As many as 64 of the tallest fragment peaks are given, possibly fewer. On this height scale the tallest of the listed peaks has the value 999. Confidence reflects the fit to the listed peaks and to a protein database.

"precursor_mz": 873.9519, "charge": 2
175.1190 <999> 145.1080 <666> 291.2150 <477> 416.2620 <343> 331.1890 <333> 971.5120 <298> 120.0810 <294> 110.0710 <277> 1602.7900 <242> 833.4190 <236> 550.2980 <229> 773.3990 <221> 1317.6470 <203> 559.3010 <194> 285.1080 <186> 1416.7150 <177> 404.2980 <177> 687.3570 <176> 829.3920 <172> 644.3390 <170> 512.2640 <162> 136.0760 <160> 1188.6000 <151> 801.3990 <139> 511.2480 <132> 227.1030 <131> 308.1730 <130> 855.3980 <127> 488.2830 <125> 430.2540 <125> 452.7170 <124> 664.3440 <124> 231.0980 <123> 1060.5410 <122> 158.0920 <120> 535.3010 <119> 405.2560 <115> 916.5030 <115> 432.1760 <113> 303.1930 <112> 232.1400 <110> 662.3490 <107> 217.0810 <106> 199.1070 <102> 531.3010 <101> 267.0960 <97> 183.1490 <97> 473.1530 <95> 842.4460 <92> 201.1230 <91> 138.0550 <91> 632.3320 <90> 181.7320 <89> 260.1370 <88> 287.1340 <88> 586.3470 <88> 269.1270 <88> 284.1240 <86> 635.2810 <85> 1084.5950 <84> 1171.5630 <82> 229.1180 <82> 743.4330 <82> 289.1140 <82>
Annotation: 175.1190 y1; 550.2980 y4; 833.4190 y7; 1060.5410 y9; 1188.6000 y10; 1317.6470 y11; 1416.7150 y12; 331.1890 b1; 430.2540 b2; 559.3010 b3; 687.3570 b4; 801.3990 b5; 971.5120 b7; 158.0920 y1-NH3; 287.1340 y2-NH3; 1171.5630 y10-NH3; 303.1930 a1; 531.3010 a3; 284.1240 GPE internal; 120.0810 imm. F; 145.1080 tag ion
Proposed sequence: (+144.10)-WVEQNLGPEFVER
Certainty: 99%
Formula: C77[13C]3H119N20[15N]O23 | Intensity explained: 45% | Protein: 5'(3')-deoxyribonucleotidase, cytosolic type (Nt5c, Q9JM14) | Observed mass: 1745.889 Da

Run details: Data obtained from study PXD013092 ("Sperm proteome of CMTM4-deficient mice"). This sample is of Mus musculus origin. Experimental condition: material: sperm; itraq mix: Cmtm4 knockout and wild type. Peptides were generated by digestion with trypsin. Instrument for these spectra: Q Exactive.